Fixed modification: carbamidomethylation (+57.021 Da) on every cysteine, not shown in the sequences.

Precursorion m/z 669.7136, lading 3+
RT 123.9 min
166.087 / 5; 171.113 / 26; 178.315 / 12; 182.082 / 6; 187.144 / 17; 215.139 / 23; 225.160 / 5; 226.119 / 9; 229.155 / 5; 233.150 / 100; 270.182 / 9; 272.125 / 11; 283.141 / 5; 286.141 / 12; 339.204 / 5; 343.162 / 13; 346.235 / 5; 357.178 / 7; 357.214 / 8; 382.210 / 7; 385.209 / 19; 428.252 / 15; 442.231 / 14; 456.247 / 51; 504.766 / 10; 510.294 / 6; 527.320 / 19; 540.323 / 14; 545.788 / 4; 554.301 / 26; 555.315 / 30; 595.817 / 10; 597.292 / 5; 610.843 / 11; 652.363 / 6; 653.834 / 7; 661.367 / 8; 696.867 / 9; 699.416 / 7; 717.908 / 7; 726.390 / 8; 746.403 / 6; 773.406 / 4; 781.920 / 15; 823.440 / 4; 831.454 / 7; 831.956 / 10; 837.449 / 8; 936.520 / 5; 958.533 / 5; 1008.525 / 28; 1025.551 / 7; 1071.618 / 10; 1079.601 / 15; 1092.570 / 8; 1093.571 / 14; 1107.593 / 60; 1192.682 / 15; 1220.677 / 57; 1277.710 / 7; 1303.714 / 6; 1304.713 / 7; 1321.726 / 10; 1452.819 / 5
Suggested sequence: VAVDGIPQGVLERNNVITL (secure, 99%)
PTMs: none
Mass error: +1.5 ppm
Bonds covered: 12 of 18
Protein match: Beta-galactosidase (GLB1, P16278)
Protein positions: 445-463
Assigned peaks: y2 233.150, b6 555.315, b2 171.113, y2-H2O 215.139, b4 385.209, a6 527.320, int(NVIT) 428.252, b15^2 781.920, b5 442.231, int(AVDG) 343.162, int(AVD) 286.141, int(VDG) 272.125, b16^2 isotope 831.956, y9 1071.618, b3 270.182, b9 837.449, a4 357.214, int(PQGV) 382.210, b16^2 831.454, y13-H2O^2 717.908, b7 652.363, b10 936.520, int(PQG) 283.141, y3 346.235, int(IPQ) 339.204, y13 1452.819, y8 958.533, b15-NH3^2 773.406

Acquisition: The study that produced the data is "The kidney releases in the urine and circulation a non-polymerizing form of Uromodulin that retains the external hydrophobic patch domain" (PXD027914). The sample is from Homo sapiens. Experimental condition: method: Orbitrap Fusion Lumos, chymotrypsin digest, EThcD. The protease here was chymotrypsin. Ion dissociation was performed by HCD.